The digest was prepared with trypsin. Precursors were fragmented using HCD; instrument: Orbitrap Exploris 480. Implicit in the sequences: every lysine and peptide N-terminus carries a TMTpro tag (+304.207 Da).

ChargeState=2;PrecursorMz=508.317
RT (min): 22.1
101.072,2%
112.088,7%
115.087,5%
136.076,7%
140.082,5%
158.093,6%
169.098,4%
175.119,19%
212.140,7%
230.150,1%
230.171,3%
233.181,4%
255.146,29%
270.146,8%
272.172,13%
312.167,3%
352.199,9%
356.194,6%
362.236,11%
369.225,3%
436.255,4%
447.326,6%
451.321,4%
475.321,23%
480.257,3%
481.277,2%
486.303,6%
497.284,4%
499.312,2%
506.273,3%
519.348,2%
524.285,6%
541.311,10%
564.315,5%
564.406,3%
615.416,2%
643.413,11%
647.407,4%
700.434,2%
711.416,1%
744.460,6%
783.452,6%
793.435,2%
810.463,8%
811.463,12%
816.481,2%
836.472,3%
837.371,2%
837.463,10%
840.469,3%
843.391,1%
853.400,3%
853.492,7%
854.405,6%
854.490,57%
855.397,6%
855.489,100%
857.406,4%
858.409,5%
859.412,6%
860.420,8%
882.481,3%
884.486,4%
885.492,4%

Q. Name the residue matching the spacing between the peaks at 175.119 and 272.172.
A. A residue mass of 97.053, that of proline (P), matches the observed gap of 97.053.

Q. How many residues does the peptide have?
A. Number of residues: 7.

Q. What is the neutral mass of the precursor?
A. Neutral mass = 2 × (m/z − 1.00728) = 1014.619 Da.

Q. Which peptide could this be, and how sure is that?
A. GIPATPR
Posterior probability: 0.99
Other contenders: nothing close

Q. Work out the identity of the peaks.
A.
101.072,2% [none]
112.088,7% [imm. R-NH3]
115.087,5% [none]
136.076,7% [none]
140.082,5% [none]
158.093,6% [y1-NH3]
169.098,4% [none]
175.119,19% [y1]
212.140,7% [none]
230.150,1% [none]
230.171,3% [none]
233.181,4% [none]
255.146,29% [y2-NH3]
270.146,8% [PAT internal]
272.172,13% [y2]
312.167,3% [none]
352.199,9% [none]
356.194,6% [y3-NH3]
362.236,11% [b1]
369.225,3% [none]
436.255,4% [none]
447.326,6% [a2]
451.321,4% [none]
475.321,23% [b2]
480.257,3% [none]
481.277,2% [none]
486.303,6% [none]
497.284,4% [none]
499.312,2% [precursor-H2O++]
506.273,3% [none]
519.348,2% [none]
524.285,6% [y5-NH3]
541.311,10% [y5]
564.315,5% [none]
564.406,3% [none]
615.416,2% [a4]
643.413,11% [b4]
647.407,4% [none]
700.434,2% [none]
711.416,1% [none]
744.460,6% [b5]
783.452,6% [none]
793.435,2% [none]
810.463,8% [none]
811.463,12% [none]
816.481,2% [none]
836.472,3% [none]
837.371,2% [none]
837.463,10% [none]
840.469,3% [none]
843.391,1% [none]
853.400,3% [none]
853.492,7% [none]
854.405,6% [none]
854.490,57% [none]
855.397,6% [none]
855.489,100% [none]
857.406,4% [none]
858.409,5% [none]
859.412,6% [none]
860.420,8% [none]
882.481,3% [none]
884.486,4% [none]
885.492,4% [none]

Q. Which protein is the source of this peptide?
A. Glycogen debranching enzyme (Agl, F8VPN4), residues 1273 to 1279.

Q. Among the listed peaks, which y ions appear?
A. y1, y2 and y5.

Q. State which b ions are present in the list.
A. b1, b2, b4 and b5.